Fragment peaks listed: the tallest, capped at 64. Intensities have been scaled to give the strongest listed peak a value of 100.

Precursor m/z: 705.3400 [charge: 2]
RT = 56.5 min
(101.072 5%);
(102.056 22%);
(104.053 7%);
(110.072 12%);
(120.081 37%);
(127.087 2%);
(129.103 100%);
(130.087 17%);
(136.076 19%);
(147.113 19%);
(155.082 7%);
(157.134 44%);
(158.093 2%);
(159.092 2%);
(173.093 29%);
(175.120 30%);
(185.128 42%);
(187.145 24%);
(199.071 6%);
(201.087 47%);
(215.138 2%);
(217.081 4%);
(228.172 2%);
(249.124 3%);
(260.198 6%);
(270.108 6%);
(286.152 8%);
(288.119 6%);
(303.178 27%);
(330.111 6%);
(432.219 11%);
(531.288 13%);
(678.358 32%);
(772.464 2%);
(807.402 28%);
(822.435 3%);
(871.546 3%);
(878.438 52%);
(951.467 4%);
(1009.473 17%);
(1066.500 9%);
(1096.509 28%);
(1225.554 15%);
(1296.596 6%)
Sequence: LAESMAEFVEQR
How sure: 0.99
Runners-up: none in contention
Chemical formula: C60H96N16O21S
Calculated mass: 1408.6657 Da
Mass error: -0.2 ppm
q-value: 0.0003
Measured neutral mass: 1408.665 Da
Order taken from the database: none
Labelled peaks:
y7+ 878.438
int(AE) 201.087
a2+ 157.134
b2+ 185.128
imm. F 120.081
y5+ 678.358
y1+ 175.120
int(AE-CO) 173.093
y6+ 807.402
y9+ 1096.509
y2+ 303.178
imm. E 102.056
y8+ 1009.473
y10+ 1225.554
y4+ 531.288
y3+ 432.219
y2-NH3+ 286.152
imm. M 104.053
int(ES-H2O) 199.071
y11+ 1296.596
int(AES-H2O) 270.108
int(AES) 288.119
imm. Q 101.072
int(ES) 217.081
y1-NH3+ 158.093

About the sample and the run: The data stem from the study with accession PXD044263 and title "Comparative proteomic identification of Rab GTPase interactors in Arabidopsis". In terms of species, the sample is from Arabidopsis thaliana. Experimental condition: strain: Col-0; material: roots; treatment: naphthyl acetic acid; dose: 5 µM; time: 3 days after treatment (17 days growth); medium: 0.3x Murashige and Skoog, 1% sucrose, liquid; extract: anti-GFP co-immunoprecipitation of crosslinked microsomes. The proteins were cleaved with trypsin. MS used: Q Exactive.